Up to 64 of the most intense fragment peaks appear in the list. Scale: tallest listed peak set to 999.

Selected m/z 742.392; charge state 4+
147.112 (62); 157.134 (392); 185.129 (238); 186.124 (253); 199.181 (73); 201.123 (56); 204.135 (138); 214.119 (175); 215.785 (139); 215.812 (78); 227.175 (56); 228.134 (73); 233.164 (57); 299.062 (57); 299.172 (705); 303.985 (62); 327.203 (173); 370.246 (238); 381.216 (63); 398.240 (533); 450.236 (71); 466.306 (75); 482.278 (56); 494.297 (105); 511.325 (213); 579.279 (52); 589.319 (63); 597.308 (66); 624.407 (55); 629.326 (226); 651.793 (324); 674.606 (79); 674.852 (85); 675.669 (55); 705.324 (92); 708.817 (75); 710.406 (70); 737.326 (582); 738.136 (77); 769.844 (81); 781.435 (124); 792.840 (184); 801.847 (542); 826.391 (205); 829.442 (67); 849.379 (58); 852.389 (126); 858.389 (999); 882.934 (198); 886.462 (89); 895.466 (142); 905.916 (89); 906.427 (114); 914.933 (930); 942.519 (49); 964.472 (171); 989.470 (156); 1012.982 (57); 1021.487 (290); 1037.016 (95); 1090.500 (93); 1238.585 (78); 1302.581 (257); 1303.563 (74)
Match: ASLHGGEPATIVRQDLGSPEGIALDHLGR - 0.60
Assigned peaks: [(895.47, "b18++"), (781.44, "y7+"), (1037.02, "b21++"), (886.46, "b18-H2O++"), (674.85, "y26++++ 13C"), (674.61, "y26++++"), (738.14, "prec-NH3++++"), (710.41, "y6+"), (597.31, "y5+"), (589.32, "y11++"), (482.28, "y4+")]
Likely also present: AINVLLEGNPDTHSWEM[Oxidation]VGK [z=3] - y1+ 147.11, b2+ 185.13, y2+ 204.14, b3+ 299.17, b4+ 398.24, y4+ 450.24, b5+ 511.33, y5+ 579.28, b6+ 624.41, y7+ 852.39, y9+ 1090.50, y11+ 1302.58

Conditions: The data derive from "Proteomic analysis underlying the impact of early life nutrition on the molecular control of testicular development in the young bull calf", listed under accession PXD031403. The sample under study is from Bos taurus. Recorded for this sample: material: testes parenchyma. Protein cleavage by trypsin. Fragmentation by HCD; spectra measured on Q Exactive.